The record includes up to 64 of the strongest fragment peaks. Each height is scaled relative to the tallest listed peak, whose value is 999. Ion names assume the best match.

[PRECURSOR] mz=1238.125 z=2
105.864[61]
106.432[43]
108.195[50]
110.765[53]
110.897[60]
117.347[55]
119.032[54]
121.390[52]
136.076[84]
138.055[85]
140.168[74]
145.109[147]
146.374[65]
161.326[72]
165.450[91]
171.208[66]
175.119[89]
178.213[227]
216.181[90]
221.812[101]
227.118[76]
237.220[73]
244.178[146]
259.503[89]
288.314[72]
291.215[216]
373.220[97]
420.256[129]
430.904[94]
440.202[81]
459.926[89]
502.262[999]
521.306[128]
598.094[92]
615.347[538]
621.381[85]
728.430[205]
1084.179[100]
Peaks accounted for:
291.22: y1
420.26: y2
521.31: y3
244.18: b1
373.22: b2
502.26: b3
615.35: b4
728.43: b5
216.18: a1
136.08: imm. Y
145.11: whole tag
Potential peptides:
1. [iTRAQ4plex]-VEEILAQADYLYESGETEK[iTRAQ4plex] (probable, 90%)
Mods: an iTRAQ 4-plex tag on the N-terminus and an iTRAQ 4-plex tag on K19
Backbone bonds with an ion: 8 of 18
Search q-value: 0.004
Species: Mus musculus

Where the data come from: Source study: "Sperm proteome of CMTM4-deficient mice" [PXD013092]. The analysed material came from Mus musculus. Experimental condition: material: sperm; itraq mix: Cmtm4 knockout and wild type. The protein sample was treated with trypsin for digestion. The mass spectrometer was Q Exactive.